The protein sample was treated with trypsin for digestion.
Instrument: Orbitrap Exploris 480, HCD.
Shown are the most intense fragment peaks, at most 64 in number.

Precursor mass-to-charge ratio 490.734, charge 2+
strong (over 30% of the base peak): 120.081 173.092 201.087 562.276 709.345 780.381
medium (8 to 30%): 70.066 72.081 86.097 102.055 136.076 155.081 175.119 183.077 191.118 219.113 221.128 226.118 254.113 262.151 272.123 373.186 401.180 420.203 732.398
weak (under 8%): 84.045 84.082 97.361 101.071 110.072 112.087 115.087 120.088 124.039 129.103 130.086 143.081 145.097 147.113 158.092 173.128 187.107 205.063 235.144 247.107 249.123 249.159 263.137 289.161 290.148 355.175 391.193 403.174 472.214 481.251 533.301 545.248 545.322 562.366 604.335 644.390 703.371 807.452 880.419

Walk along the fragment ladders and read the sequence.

The precursor appears at m/z 490.734 with charge 2+; its neutral mass is 979.453 Da.

Reading from the C-terminal end, the y series starts at water plus a proton (19.018):
y1 175.119: +156.101 = R
y2 289.161: +114.042 = N
y3 420.203: +131.042 = M
y5 562.276: +142.073 = maybe A + A
y6 709.345: +147.069 = F
y7 780.381: +71.036 = A
Delta mass, final y ion to intact peptide (MH+): 200.08 = a gap that could be A + E, or C + P

The b series is read from the N-terminus and starts from a proton (1.007):
b2 201.087: +200.080 = a gap that could be A + E, or C + P
b3 272.123: +71.036 = A

Reading, N- to C-terminus: <gap 200.080>AF<gap 142.073>MNR (unresolved stretches are given as masses).

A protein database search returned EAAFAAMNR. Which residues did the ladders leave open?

EA weighs 200.080, for the gap of 200.080.
AA weighs 142.074, for the gap of 142.073.
Whole peptide: calculated 979.455 Da, measured 979.453.

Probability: 0.99
Marked peaks: 84.045 [immonium E-H2O], 102.055 [a1], 112.087 [immonium R-NH3], 115.087 [internal AA-CO], 120.081 [immonium F], 143.081 [internal AA], 158.092 [y1-NH3], 173.092 [a2], 175.119 [y1], 183.077 [b2-H2O], 191.118 [internal AF-CO], 201.087 [b2], 219.113 [internal AF], 254.113 [b3-H2O], 272.123 [b3], 289.161 [y2], 290.148 [internal AAF], 355.175 [y6²⁺], 401.180 [b4-H2O], 403.174 [y3-NH3], 420.203 [y3], 472.214 [b5-H2O], 545.248 [y5-NH3], 562.276 [y5], 709.345 [y6], 780.381 [y7]